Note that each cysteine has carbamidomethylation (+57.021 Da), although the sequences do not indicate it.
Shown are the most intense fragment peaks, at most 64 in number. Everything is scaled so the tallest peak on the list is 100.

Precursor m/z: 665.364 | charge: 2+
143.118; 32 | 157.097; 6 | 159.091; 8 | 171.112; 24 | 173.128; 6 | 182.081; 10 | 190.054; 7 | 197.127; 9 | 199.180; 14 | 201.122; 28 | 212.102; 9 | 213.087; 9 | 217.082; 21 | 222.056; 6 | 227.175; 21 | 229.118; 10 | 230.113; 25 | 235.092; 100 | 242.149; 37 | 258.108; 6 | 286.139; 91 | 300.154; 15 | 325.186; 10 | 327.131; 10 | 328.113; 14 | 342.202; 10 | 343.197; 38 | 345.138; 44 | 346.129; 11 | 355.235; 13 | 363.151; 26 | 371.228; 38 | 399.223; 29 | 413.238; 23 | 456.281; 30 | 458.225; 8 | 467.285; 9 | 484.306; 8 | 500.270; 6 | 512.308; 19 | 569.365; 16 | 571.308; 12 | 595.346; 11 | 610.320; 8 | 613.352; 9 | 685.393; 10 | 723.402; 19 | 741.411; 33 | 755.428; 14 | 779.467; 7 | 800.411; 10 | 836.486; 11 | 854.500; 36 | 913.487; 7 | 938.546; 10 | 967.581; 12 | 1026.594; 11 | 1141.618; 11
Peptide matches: {"VADILTQLLQTD": "99%"}
Modifications: none
Share of listed intensity explained: 81%
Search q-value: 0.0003
Neutral mass: 1328.713 Da
Order not shown by the fragments: V1-A2, T11-D12
Peak annotations: a2 (143.12), b2 (171.11), internal IL-CO (199.18), internal DI-CO (201.12), internal TQ-H2O (212.10), y2-H2O (217.08), internal IL (227.18), internal DI (229.12), internal TQ (230.11), y2 (235.09), internal QL (242.15), b3 (286.14), internal ADI (300.15), internal LTQ-H2O (325.19), internal DIL (342.20), internal LTQ (343.20), y3-H2O (345.14), internal QLL (355.24), y3 (363.15), a4 (371.23), b4 (399.22), internal ADIL (413.24), internal ILTQ (456.28), y4-H2O (458.23), b5 (512.31), y5-H2O (571.31), b6-H2O (595.35), b6 (613.35), b7-H2O (723.40), b7 (741.41), y7-H2O (800.41), b8-H2O (836.49), b8 (854.50), b9 (967.58), y10-H2O (1141.62)

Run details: The sample under study is from Cricetulus griseus. Experimental condition: strain: CHO-K1 (monoclonal antibody producing); material: cells; medium: SFM-II; treatment: temperature shift to 31 °C. Cleaved with trypsin. Note that the data were acquired on Orbitrap Eclipse with HCD fragmentation.